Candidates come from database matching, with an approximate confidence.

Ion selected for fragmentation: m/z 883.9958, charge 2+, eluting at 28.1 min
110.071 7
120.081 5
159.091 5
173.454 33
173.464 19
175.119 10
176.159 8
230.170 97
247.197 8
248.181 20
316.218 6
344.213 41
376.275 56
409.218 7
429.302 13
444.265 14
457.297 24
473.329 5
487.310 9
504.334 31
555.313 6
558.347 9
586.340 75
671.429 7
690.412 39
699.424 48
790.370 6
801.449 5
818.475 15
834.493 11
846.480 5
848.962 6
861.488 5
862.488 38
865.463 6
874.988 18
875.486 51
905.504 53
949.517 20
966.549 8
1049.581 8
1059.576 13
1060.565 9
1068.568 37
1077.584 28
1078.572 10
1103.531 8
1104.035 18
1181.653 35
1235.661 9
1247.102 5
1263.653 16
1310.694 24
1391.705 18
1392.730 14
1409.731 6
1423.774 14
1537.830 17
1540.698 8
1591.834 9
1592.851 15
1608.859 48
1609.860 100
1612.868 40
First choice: (+229.16)-NLELYSQWQK(+229.16) [99%]
PTMs: a TMT 6/10/11-plex tag on the N-terminus and a TMT 6/10/11-plex tag on K10
Mass error: +0.1 ppm
Share of listed intensity explained: 64%
Protein's organism: Homo sapiens
Matched peaks: 230.170 whole tag, 586.340 b3, 376.275 y1, 905.504 y5, 875.486 prec-NH3²⁺, 699.424 b4, 344.213 b1, 690.412 y3, 862.488 b5, 1068.568 y6, 1181.653 y7, 504.334 y2, 1077.584 b7, 457.297 b2, 1310.694 y8, 949.517 b6, 1391.705 b9, 874.988 prec-H2O²⁺, 1263.653 b8, 818.475 y4, 1423.774 y9, 1059.576 b7-H2O, 429.302 a2, 834.493 a5, 487.310 y2-NH3, 1235.661 a8, 558.347 a3, 1049.581 a7, 671.429 a4, 316.218 a1, 159.091 imm. W, 801.449 y4-NH3

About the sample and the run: This sample is of Homo sapiens origin. Recorded for this sample: material: sperm from semen; clinical group: normal. The protease here was trypsin. Peptides were fragmented with HCD and the spectra were recorded on Orbitrap Fusion.